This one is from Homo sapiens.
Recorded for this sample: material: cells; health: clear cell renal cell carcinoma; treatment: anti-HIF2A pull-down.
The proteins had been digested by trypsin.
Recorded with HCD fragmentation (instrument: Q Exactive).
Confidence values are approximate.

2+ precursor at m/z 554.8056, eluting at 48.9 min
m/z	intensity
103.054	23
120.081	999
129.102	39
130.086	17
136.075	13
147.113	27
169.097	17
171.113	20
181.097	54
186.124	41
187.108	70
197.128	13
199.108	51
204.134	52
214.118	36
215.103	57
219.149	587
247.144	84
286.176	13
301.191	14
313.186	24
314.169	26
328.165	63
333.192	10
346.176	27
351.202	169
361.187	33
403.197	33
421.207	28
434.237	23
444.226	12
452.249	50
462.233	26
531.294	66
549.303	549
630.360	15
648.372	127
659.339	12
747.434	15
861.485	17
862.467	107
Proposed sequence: FVN(deam)VVPTFGK 90%
Calculated mass: 1107.5964 Da | Cleavages seen: 8 of 9 | Protein: Ubiquitin-like FUBI-ribosomal protein eS30 fusion protein (FAU, P62861) | Species: Homo sapiens | Order taken from the database: F1-V2
Assigned peaks:
147.113,y1
204.134,y2
351.202,y3
452.249,y4
549.303,y5
648.372,y6
747.434,y7
862.467,y8
247.144,b2
129.102,y1-H2O
130.086,y1-NH3
186.124,y2-H2O
187.108,y2-NH3
333.192,y3-H2O
434.237,y4-H2O
531.294,y5-H2O
630.360,y6-H2O
219.149,a2
171.113,int. PT-CO
181.097,int. PT-H2O
197.128,int. VP
199.108,int. PT
215.103,int. VN(deam)
314.169,int. VN(deam)V
328.165,int. PTF-H2O
346.176,int. PTF
403.197,int. PTFG
120.081,imm(F)